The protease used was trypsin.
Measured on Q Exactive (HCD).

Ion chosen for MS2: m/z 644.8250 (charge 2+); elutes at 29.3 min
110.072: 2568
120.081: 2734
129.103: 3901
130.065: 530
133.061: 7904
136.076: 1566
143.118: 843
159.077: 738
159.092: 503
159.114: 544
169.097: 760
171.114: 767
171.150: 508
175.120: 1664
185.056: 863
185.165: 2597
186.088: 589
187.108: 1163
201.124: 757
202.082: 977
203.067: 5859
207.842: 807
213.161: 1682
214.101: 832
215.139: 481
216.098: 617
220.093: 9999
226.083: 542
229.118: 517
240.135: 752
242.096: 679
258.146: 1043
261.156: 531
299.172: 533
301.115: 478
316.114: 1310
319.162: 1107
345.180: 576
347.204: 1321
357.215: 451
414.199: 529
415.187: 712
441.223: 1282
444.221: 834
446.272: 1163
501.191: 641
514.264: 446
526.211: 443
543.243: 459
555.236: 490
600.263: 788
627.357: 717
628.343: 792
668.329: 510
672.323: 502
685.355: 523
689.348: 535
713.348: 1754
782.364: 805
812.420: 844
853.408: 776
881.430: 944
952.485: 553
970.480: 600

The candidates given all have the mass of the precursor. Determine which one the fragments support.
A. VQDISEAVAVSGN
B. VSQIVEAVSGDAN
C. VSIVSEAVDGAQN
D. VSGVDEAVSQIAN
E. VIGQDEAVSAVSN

Selected: E, VIGQDEAVSAVSN. For the b and y ions, the match counts are 2 for A, 2 for B, 2 for C, 2 for D and 7 for E.

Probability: 0.99
Labelled peaks:
| m/z | ion |
|---|---|
| 220.093 | y2 |
| 133.061 | y1 |
| 203.067 | y2-17 |
| 185.165 | a2 |
| 713.348 | b7 |
| 213.161 | b2 |
| 316.114 | int(DEA) |
| 187.108 | int(VS) |
| 319.162 | y3 |
| 258.146 | int(AVS) |
| 202.082 | y2-18 |
| 881.430 | b9-18 |
| 812.420 | b8 |
| 143.118 | int(IG-28) |
| 171.114 | int(IG) |
| 169.097 | int(VS-18) |
| 240.135 | int(AVS-18) |
| 159.077 | int(SA) |
| 415.187 | int(DEAV) |
| 970.480 | b10 |
| 186.088 | int(GQ) |
| 345.180 | int(SAVS) |
| 952.485 | b10-18 |
| 159.114 | int(VS-28) |
| 299.172 | int(IGQ) |
| 414.199 | int(IGQD) |
| 685.355 | a7 |
| 301.115 | int(GQD) |
| 357.215 | int(VSAV) |